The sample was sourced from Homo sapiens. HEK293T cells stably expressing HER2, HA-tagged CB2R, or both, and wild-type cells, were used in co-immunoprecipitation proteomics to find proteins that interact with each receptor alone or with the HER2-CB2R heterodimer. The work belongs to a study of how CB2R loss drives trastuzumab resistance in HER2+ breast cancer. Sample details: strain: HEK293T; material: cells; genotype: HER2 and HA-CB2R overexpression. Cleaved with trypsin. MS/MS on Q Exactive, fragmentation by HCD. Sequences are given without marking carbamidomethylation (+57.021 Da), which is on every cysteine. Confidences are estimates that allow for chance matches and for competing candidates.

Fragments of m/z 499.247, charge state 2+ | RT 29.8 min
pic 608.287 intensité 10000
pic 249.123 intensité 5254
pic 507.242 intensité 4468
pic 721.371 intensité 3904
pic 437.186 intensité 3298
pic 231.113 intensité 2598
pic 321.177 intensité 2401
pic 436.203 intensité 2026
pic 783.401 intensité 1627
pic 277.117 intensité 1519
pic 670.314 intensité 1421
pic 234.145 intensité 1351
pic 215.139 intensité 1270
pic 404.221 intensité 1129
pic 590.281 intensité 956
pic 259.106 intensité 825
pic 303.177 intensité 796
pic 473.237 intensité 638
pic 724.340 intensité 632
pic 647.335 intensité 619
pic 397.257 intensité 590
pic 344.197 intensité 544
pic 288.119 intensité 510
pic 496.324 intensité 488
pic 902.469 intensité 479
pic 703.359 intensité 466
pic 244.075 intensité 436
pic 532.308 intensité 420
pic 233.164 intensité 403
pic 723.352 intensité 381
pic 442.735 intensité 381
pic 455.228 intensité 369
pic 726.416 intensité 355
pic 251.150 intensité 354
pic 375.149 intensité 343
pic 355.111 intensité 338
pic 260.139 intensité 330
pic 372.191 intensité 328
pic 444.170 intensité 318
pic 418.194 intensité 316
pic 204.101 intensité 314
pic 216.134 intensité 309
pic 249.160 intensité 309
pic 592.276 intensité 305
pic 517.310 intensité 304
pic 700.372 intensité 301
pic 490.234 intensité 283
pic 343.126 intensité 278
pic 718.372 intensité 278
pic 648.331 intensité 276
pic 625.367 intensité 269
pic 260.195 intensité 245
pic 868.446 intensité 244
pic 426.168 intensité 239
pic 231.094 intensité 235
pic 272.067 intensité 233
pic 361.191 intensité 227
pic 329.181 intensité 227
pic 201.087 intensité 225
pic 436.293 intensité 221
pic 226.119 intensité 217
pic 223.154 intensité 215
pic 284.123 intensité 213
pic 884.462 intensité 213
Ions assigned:
m/z 234.15: y2 +SK
m/z 321.18: y3 +S
m/z 436.20: y4 +D
m/z 507.24: y5 +A
m/z 608.29: y6 +T
m/z 721.37: y7 +I
m/z 361.19: y7++
m/z 868.45: y8 +F
m/z 277.12: b2 +EF
m/z 216.13: y2-H2O
m/z 418.19: y4-H2O
m/z 590.28: y6-H2O
m/z 703.36: y7-H2O
m/z 259.11: b2-H2O
m/z 372.19: b3-H2O
m/z 473.24: b4-H2O
m/z 249.12: a2
m/z 490.23: precursor-H2O++
m/z 215.14: IT internal
m/z 288.12: TAD internal
m/z 375.15: TADS internal
Putative peptide: EFITADSSK, probability 99%
PTMs: none
Formula: C43H68N10O17
Calculated monoisotopic mass: 996.4764 Da
Intensity explained: 62%
Cleavages seen: 7 of 8
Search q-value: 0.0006
Source protein: mRNA cap guanine-N(7) methyltransferase (RNMT, O43148)
Measured neutral mass: 996.479 Da
Stretches of unproven order: S8-K9